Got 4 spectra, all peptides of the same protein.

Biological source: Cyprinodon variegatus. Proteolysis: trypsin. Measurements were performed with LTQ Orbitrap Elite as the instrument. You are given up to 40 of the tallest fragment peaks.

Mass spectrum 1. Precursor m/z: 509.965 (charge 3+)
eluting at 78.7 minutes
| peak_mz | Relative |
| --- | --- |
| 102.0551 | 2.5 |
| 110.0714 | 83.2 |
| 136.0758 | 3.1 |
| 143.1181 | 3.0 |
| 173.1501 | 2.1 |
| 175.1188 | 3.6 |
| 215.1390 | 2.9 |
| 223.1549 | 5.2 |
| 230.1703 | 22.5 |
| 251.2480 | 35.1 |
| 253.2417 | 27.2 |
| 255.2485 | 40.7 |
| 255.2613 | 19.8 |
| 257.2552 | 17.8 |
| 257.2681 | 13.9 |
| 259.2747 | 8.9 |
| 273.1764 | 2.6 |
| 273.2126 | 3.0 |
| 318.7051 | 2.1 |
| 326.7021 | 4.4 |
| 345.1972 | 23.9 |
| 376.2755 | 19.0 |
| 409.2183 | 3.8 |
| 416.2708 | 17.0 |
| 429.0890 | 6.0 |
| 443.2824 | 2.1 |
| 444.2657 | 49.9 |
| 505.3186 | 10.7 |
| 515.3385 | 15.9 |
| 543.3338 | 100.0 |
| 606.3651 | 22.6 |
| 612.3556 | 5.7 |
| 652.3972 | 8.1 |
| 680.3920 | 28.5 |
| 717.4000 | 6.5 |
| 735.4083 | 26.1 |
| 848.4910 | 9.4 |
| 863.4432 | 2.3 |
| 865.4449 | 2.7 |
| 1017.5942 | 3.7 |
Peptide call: (+229.16)-DVVHIETEK(+229.16)
Assignment confidence: 0.99
Annotation:
b3	543.33
immonium H	110.07
b2	444.27
b4	680.39
y4	735.41
b1	345.20
y3	606.37
tag ion	230.17
y1	376.28
a2	416.27
a3	515.34
y2	505.32
y5	848.49
a4	652.40
y4-H2O	717.40
immonium E	102.06

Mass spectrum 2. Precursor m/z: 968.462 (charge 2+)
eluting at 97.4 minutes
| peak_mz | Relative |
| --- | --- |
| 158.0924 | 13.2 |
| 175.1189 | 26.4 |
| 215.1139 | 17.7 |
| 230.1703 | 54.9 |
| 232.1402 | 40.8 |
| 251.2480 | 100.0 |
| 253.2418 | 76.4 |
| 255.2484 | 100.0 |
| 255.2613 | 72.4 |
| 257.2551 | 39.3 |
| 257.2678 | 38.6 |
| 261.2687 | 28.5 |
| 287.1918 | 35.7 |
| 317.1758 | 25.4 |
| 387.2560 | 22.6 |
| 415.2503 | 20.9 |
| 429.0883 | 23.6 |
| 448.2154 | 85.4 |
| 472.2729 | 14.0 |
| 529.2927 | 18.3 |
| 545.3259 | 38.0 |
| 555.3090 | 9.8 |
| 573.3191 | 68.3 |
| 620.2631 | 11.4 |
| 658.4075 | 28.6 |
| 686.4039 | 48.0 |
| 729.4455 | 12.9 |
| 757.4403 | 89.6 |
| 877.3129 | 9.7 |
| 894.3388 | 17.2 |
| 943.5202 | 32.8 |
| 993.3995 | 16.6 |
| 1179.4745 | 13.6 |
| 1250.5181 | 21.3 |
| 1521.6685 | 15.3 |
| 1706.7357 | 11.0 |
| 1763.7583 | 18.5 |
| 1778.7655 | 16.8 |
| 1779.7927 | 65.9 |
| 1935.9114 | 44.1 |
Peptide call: (+229.16)-GQGTIAWVNC(+57.02)GDSEGR
Assignment confidence: 0.99
Annotation:
b6	757.44
y4	448.22
b4	573.32
tag ion	230.17
b5	686.40
parent	1935.91
y2	232.14
a4	545.33
b1	287.19
b7	943.52
a5	658.41
y1	175.12
a2	387.26
y11	1250.52
b2	415.25
y2-NH3	215.11
y8	894.34
y9	993.40
y14	1521.67
b3	472.27
y10	1179.47
y1-NH3	158.09
a6	729.45
y6	620.26
b4-H2O	555.31
y8-NH3	877.31

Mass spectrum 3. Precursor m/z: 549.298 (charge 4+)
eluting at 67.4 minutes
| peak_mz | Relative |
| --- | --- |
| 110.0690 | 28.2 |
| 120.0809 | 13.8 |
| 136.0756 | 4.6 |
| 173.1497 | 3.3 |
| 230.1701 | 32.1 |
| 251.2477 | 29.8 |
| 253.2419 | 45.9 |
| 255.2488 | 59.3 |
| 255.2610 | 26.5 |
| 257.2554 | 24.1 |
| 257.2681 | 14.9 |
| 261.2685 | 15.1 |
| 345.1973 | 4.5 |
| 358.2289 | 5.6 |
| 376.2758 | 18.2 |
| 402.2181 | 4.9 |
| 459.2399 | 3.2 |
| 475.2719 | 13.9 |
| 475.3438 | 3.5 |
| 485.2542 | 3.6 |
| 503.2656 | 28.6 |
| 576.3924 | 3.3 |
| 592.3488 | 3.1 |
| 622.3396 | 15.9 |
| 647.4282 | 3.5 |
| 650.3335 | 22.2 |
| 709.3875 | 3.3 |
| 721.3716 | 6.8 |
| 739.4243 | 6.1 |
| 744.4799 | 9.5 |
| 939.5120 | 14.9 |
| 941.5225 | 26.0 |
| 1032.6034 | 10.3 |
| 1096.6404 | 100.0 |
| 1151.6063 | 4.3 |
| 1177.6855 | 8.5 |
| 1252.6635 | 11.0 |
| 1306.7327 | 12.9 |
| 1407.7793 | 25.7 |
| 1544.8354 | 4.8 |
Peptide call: (+229.16)-DGTFHTEYNRPATVK(+229.16)
Assignment confidence: 0.99
Annotation:
tag ion	230.17
b3	503.27
immonium H	110.07
y10	1407.78
b4	650.33
y1	376.28
a4	622.34
a3	475.27
immonium F	120.08
y9	1306.73
y5	744.48
y8	1177.69
b2	402.22
y11	1544.84
immonium Y	136.08
b1	345.20
b3-H2O	485.25
y2	475.34
y4	647.43
y3	576.39

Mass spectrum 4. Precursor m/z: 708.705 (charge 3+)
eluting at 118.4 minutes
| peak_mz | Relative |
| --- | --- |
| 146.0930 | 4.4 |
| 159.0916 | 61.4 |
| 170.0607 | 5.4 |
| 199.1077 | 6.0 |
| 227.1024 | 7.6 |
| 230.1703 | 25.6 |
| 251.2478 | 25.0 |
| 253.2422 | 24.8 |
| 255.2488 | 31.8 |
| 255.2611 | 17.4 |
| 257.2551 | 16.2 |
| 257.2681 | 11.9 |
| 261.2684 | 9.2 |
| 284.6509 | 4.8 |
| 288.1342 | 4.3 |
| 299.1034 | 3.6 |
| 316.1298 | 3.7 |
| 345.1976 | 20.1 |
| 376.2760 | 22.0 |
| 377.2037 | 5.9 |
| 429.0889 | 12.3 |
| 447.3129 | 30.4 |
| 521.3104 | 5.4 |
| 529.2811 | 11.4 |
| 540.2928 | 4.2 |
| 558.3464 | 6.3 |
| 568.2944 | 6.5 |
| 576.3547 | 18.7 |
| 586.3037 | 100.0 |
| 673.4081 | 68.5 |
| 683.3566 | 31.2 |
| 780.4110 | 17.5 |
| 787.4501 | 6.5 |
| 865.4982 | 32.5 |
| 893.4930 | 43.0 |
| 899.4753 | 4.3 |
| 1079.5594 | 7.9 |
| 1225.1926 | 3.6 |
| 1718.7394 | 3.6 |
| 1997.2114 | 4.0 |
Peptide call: (+229.16)-DPSGPPLWEENPEAK(+229.16)
Assignment confidence: 0.99
Annotation:
b4	586.30
y4	673.41
immonium W	159.09
b7	893.49
a7	865.50
b5	683.36
y2	447.31
tag ion	230.17
y1	376.28
b1	345.20
y3	576.35
b6	780.41
b3	529.28
int. PE	227.10
y5	787.45
b4-H2O	568.29
y3-H2O	558.35
int. PE-CO	199.11
y6-NH3	899.48
int. WE-CO	288.13
int. WE	316.13

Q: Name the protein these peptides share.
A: Protein disulfide-isomerase A5 (A0A3Q2DAV5).

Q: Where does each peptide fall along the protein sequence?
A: GQGTIAWVNCGDSEGR (83-98), DGTFHTEYNRPATVK (122-136), DPSGPPLWEENPEAK (144-158), DVVHIETEK (159-167).

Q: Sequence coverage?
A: Coverage by residue: 55 of 323 (17%).